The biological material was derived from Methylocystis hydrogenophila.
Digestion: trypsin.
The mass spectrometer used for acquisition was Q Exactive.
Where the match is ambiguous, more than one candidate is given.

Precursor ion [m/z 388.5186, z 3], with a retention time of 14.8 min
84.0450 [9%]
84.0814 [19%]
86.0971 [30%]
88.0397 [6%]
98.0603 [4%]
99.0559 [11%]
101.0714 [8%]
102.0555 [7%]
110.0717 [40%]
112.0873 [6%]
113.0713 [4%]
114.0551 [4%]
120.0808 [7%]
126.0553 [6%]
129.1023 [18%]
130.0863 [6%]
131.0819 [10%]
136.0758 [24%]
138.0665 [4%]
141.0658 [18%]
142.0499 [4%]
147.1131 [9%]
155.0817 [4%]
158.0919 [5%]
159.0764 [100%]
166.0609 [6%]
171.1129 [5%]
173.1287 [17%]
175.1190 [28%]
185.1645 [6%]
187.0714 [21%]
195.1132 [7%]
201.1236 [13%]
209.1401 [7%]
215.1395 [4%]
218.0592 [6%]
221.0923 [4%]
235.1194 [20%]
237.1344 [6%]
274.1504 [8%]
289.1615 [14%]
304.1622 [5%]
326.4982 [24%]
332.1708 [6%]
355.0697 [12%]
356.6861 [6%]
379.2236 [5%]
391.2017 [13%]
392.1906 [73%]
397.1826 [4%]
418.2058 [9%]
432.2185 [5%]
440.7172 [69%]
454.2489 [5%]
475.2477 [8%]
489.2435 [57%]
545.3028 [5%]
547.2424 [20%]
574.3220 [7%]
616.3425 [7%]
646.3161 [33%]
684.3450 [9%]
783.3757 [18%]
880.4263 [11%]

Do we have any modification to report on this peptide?
The answer is no.

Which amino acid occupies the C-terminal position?
Arginine, R.

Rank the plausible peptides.
1. DAPPHVEENR - 0.99

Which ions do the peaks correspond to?
84.0450 imm(E-H2O), 88.0397 a(1)+, 102.0555 imm(E), 110.0717 imm(H), 112.0873 imm(R-NH3), 158.0919 y(1)-NH3+, 159.0764 a(2)+, 175.1190 y(1)+, 187.0714 b(2)+, 195.1132 internal PP, 209.1401 internal HV-CO, 235.1194 internal PH, 237.1344 internal HV, 289.1615 y(2)+, 326.4982 y(8)+++, 332.1708 internal PPH, 392.1906 y(6)++, 418.2058 y(3)+, 440.7172 y(7)++, 489.2435 y(8)++, 547.2424 y(4)+, 646.3161 y(5)+, 783.3757 y(6)+, 880.4263 y(7)+